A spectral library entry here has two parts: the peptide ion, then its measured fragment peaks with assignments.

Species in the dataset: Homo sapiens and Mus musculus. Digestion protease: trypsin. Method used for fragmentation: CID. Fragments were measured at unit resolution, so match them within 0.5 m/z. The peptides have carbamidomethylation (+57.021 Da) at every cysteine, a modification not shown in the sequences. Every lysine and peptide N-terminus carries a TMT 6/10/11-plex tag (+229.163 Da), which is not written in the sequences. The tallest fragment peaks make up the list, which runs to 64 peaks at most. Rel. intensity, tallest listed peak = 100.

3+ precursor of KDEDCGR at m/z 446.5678
158.03 ... 2% y1-NH3
175.04 ... 3% y1
230.17 ... 4%
232.21 ... 1%
280.09 ... 3%
294.18 ... 3%
302.85 ... 3%
315.87 ... 4%
342.93 ... 2%
351.67 ... 45% b2++
375.00 ... 1%
390.10 ... 1%
392.07 ... 46% y3
393.16 ... 7% y3 13C
402.16 ... 3%
410.23 ... 1%
416.22 ... 14% b3++
417.67 ... 2%
422.22 ... 5%
425.02 ... 5%
426.50 ... 2%
428.71 ... 3%
429.84 ... 2%
430.92 ... 18%
431.90 ... 2%
432.72 ... 4%
437.62 ... 7%
439.12 ... 1%
440.63 ... 10% parent-H2O+++
441.77 ... 3%
464.86 ... 1%
473.74 ... 99% b4++
474.87 ... 3%
482.35 ... 3%
507.04 ... 4% y4
508.17 ... 4%
536.70 ... 2%
539.91 ... 3%
544.06 ... 1%
545.00 ... 4%
546.04 ... 1%
553.71 ... 7% b5++
554.79 ... 7%
568.31 ... 2%
572.88 ... 2%
573.88 ... 1%
582.57 ... 29% b6++
591.33 ... 100%
593.66 ... 1%
605.01 ... 3%
618.10 ... 1%
636.16 ... 13% y5
637.26 ... 2% y5 13C
647.23 ... 2%
652.43 ... 2%
751.32 ... 3% y6
789.27 ... 2%
791.23 ... 2%
792.18 ... 2%
Posterior probability: 99%

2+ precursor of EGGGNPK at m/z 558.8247
176.25 ... 2%
186.16 ... 2%
188.26 ... 3%
230.06 ... 34%
231.15 ... 3%
248.23 ... 2%
313.47 ... 3%
331.15 ... 17% a1
332.25 ... 2%
358.29 ... 2%
359.13 ... 40% b1
360.13 ... 5% b1 13C
376.20 ... 8% y1
386.16 ... 2%
416.07 ... 9% b2
416.90 ... 3% b2 13C
455.25 ... 3%
472.53 ... 5%
473.20 ... 100% y2 or b3
474.20 ... 12%
480.14 ... 5%
481.56 ... 3%
528.19 ... 2%
530.13 ... 13% b4
531.14 ... 2% b4 13C
535.98 ... 4%
536.99 ... 2%
541.09 ... 2%
546.96 ... 4%
550.06 ... 52% parent-H2O++
551.05 ... 3%
569.74 ... 2%
570.37 ... 2%
587.38 ... 3% y3
599.19 ... 2%
616.19 ... 8% a5
617.16 ... 2%
626.82 ... 2%
644.22 ... 90% y4 or b5
645.35 ... 14%
646.51 ... 2%
662.32 ... 1%
700.52 ... 1%
701.28 ... 11% y5
702.20 ... 3% y5 13C
741.26 ... 7%
758.39 ... 65% y6
759.38 ... 24% y6 13C
760.52 ... 4%
869.28 ... 4%
870.30 ... 1%
887.36 ... 22%
888.44 ... 5%
941.33 ... 5%
942.33 ... 6%
943.37 ... 3%
944.48 ... 7%
945.42 ... 2%
958.36 ... 31%
959.35 ... 66%
960.32 ... 35%
961.33 ... 49%
962.40 ... 43%
963.73 ... 10%
Posterior probability: 98%

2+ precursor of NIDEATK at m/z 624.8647
230.03 ... 14%
248.20 ... 2%
316.16 ... 2% a1
344.06 ... 29% b1
345.21 ... 4%
376.14 ... 19% y1
377.09 ... 2% y1 13C
429.07 ... 11% a2
430.28 ... 3%
437.11 ... 2%
457.20 ... 18% b2
458.30 ... 3% b2 13C
474.24 ... 3%
475.22 ... 2%
477.27 ... 15% y2
546.17 ... 5%
547.13 ... 7%
548.19 ... 28% y3
549.17 ... 3% y3 13C
549.80 ... 3%
571.09 ... 6%
572.22 ... 100% b3
573.47 ... 15%
588.76 ... 4%
592.05 ... 15%
594.66 ... 2%
601.84 ... 2%
602.67 ... 19%
603.57 ... 4%
606.98 ... 7%
609.92 ... 3%
612.95 ... 2%
616.11 ... 73% parent-H2O++
617.39 ... 3%
618.68 ... 3%
656.38 ... 2%
659.16 ... 7%
673.22 ... 4%
677.40 ... 91% y4
701.35 ... 19% b4
702.74 ... 7%
723.01 ... 2%
772.25 ... 11% b5
775.52 ... 2%
792.43 ... 34% y5
793.65 ... 3%
829.86 ... 2%
873.33 ... 10% b6
874.14 ... 2% b6 13C
891.43 ... 6%
905.42 ... 19% y6
906.66 ... 4%
1002.62 ... 3%
1019.28 ... 5%
1020.18 ... 9%
1073.42 ... 3%
1074.43 ... 3%
1076.36 ... 4%
1090.31 ... 14%
1091.44 ... 35%
1092.45 ... 16%
1093.47 ... 23%
1094.40 ... 27%
1095.31 ... 4%
Posterior probability: 99%

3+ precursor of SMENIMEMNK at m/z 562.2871
230.16 ... 6%
261.01 ... 11%
311.13 ... 8% y3++
313.42 ... 5%
358.19 ... 4% y1-H2O
367.16 ... 6%
375.07 ... 6%
376.01 ... 45% y1
376.91 ... 6% y1 13C
393.13 ... 15%
402.62 ... 16% b5++
406.28 ... 4%
428.81 ... 5%
432.67 ... 14%
441.50 ... 37% y5++
450.76 ... 9%
468.10 ... 36% b6++
471.95 ... 4%
473.16 ... 13% y2-NH3
489.10 ... 4%
490.17 ... 49% y2
491.25 ... 9% y2 13C
500.60 ... 4%
523.20 ... 8%
524.31 ... 14%
532.79 ... 100% b7++
541.11 ... 22%
542.78 ... 5%
544.34 ... 5%
547.41 ... 30%
548.23 ... 6%
550.31 ... 18%
551.57 ... 7%
553.58 ... 13%
556.29 ... 49% parent-H2O+++
557.44 ... 5%
598.34 ... 55% b8++
602.01 ... 4%
604.26 ... 13% y3-NH3
606.70 ... 5%
621.23 ... 28% y3
622.29 ... 7% y3 13C
629.65 ... 7%
636.71 ... 4%
638.17 ... 12%
639.43 ... 4%
655.35 ... 19% b9++
691.19 ... 7% b4
697.33 ... 7%
733.30 ... 5% y4-NH3
736.19 ... 10%
750.38 ... 21% y4
764.78 ... 4%
785.29 ... 11%
804.19 ... 38% b5
805.25 ... 14% b5 13C
814.54 ... 4%
829.22 ... 4%
900.31 ... 10%
901.39 ... 5%
935.34 ... 15% b6
936.39 ... 5% b6 13C
1064.29 ... 20% b7
1065.25 ... 6% b7 13C
Posterior probability: 99%